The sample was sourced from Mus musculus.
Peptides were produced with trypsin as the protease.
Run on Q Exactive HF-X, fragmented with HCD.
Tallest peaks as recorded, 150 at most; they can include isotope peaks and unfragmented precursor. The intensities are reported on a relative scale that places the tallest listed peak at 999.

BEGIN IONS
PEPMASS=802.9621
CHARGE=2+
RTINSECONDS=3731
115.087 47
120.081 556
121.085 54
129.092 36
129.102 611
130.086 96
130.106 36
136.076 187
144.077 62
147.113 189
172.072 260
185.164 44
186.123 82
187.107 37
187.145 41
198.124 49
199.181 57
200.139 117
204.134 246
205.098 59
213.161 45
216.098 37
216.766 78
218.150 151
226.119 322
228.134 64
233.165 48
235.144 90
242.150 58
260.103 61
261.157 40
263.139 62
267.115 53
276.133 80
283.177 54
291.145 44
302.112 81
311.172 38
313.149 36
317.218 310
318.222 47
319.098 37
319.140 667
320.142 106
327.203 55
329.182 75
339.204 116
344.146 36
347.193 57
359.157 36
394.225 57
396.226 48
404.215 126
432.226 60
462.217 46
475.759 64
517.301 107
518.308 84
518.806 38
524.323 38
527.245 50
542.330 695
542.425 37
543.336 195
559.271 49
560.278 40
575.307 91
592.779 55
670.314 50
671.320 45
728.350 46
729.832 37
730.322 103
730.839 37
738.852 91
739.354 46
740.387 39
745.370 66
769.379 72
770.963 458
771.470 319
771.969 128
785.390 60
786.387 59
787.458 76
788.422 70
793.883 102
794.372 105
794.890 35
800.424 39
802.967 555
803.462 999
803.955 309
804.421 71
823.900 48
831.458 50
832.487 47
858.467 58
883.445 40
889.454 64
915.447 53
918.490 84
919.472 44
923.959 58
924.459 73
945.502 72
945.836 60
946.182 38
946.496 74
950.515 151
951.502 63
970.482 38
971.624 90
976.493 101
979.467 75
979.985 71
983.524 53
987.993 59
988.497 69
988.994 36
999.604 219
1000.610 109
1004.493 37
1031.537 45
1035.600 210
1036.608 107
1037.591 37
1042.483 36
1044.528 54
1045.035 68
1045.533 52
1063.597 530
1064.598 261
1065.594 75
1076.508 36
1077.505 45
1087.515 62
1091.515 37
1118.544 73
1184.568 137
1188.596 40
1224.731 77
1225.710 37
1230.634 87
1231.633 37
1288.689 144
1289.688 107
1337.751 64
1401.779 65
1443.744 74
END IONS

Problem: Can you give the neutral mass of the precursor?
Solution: In daltons, 1603.910, from (m/z − 1.00728) × 2.

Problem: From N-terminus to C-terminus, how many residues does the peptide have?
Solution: It has 14 residues.

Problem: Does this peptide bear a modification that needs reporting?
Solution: Yes, it bears oxidation on M7.

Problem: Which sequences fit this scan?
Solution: VLSRALM[Oxidation]YIPQLGK
Assignment confidence: confident

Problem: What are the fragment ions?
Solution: 147.11 y1+, 204.13 y2+, 317.22 y3+, 542.33 y5+, 213.16 b2+, 787.46 b7+, 394.23 b7++, 950.52 b8+, 475.76 b8++, 1063.60 b9+, 1288.69 b11+, 1401.78 b12+, 129.10 y1-H2O+, 130.09 y1-NH3+, 186.12 y2-H2O+, 187.11 y2-NH3+, 999.60 b9-CH4SO+, 185.16 a2+, 1035.60 a9+, 770.96 p-CH4SO++, 802.97 p++, 339.20 int. IPQ, 396.23 int. PQLG, 136.08 Y immonium, 130.11 y1-H2O+ iso1, 318.22 y3+ iso1, 543.34 y5+ iso1, 771.47 p-CH4SO++ iso1, 771.97 p-CH4SO++ iso2, 1000.61 b9-CH4SO+ iso1, 1036.61 a9+ iso1, 1064.60 b9+ iso1, 1065.59 b9+ iso2, 1289.69 b11+ iso1

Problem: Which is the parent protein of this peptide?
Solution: HECT domain E3 ubiquitin protein ligase 4 (Hectd4, E9Q2E4), residues 2114 to 2127.